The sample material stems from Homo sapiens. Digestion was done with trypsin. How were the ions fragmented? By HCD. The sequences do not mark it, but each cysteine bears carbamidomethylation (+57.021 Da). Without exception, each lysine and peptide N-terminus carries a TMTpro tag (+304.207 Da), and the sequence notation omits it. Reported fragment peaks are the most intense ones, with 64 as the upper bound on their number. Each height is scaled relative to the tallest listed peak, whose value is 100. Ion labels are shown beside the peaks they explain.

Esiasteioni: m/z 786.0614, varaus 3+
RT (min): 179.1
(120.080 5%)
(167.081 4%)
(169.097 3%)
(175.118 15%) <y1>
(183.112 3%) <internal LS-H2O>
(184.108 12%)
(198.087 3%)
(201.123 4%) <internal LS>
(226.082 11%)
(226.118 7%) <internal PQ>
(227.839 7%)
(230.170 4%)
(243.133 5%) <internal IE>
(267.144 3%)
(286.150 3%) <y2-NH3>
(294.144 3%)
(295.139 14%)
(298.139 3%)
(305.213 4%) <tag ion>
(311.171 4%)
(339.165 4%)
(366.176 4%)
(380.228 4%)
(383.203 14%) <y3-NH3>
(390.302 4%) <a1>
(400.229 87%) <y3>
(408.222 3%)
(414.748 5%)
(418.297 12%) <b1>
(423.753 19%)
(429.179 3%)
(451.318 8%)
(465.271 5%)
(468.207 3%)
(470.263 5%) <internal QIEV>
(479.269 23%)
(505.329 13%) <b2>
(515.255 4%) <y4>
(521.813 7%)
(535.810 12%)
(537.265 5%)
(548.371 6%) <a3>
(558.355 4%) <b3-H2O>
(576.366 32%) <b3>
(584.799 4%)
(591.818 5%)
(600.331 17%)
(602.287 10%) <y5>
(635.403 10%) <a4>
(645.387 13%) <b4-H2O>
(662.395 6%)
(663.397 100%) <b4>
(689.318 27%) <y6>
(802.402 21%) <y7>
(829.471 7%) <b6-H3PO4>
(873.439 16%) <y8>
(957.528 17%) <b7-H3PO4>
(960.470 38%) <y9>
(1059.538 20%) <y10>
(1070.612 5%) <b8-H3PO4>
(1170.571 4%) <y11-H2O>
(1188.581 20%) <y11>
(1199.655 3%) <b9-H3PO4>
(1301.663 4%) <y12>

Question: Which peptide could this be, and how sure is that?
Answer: LSASPS[Phospho]QIEVSALSSDPQR
Conf.: 0.95

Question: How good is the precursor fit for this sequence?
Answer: Referenced to the computed m/z of 786.0621, the error is -0.9 ppm.

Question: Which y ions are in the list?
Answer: y1, y3, y4, y5, y6, y7, y8, y9, y10, y11 and y12.

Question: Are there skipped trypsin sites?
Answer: Missed cleavages: none.

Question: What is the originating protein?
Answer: Solute carrier organic anion transporter family member 4C1 (SLCO4C1, Q6ZQN7), residues 23 to 41.